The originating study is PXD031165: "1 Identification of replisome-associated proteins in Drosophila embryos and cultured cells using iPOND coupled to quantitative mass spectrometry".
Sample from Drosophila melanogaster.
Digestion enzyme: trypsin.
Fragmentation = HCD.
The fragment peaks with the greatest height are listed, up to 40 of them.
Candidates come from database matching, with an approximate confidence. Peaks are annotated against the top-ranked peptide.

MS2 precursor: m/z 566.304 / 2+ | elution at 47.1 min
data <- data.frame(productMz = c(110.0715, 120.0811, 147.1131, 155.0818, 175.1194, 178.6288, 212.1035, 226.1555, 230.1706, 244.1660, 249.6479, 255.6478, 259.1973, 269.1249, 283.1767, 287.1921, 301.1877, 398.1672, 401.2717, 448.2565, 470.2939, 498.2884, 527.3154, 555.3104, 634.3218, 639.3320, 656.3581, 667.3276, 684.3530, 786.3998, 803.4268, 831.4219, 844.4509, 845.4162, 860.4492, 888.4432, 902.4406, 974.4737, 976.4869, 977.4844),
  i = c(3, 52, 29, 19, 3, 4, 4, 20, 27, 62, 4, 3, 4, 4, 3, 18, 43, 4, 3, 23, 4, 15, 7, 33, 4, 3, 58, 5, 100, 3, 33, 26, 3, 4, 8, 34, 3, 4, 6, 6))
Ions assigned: -
Candidates, best first: not identified
Neutral mass: 1130.593 Da